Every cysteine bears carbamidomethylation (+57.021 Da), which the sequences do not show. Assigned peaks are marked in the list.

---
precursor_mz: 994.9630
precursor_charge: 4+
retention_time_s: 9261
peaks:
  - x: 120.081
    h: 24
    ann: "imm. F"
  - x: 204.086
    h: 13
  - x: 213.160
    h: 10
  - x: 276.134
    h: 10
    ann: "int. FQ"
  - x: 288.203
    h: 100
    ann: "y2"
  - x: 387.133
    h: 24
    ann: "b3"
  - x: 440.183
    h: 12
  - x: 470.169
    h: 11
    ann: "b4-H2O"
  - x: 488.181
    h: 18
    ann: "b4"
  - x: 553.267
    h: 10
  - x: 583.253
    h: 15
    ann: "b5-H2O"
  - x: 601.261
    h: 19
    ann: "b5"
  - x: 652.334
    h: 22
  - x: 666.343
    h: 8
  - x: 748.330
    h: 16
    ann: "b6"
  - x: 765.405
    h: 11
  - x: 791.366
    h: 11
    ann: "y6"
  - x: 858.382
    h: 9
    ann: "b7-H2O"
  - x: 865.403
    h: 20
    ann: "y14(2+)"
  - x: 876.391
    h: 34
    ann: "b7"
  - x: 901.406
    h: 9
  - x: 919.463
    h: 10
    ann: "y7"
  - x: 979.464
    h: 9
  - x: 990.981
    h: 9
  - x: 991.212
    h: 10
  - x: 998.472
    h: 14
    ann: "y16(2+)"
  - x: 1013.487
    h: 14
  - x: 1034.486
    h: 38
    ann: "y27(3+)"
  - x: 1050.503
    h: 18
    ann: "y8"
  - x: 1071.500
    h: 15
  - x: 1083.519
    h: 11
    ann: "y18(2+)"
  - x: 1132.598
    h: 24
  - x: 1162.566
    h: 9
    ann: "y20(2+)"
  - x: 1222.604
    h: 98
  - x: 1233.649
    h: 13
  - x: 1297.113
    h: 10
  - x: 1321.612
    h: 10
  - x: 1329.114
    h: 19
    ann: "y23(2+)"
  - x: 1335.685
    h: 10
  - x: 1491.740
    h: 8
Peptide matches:
* CPETLFQPSFIGM(ox)ESAGIHETTYNSIMKCDIDIR [probable, 90%]
Molecular formula: C171H266N44O57S4
Precursor mass error: +2.0 ppm
Bond coverage: 14 of 33
Observed mass: 3975.823 Da
Residues the ladder does not order: C1-E3, P8-I11, G12-E14, S15-A16, G17-I18, H19-E20, T21-I26, C29-D32, I33-R34

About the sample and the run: The origin of the sample is Homo sapiens. Experimental condition: material: prostate tissue, FFPE radical prostatectomy; extract: whole cell protein extract, FASP digest; method: super-SILAC spike-in, SAX fractionation, Q Exactive. Digestion protease: trypsin. Fragmentation used: HCD.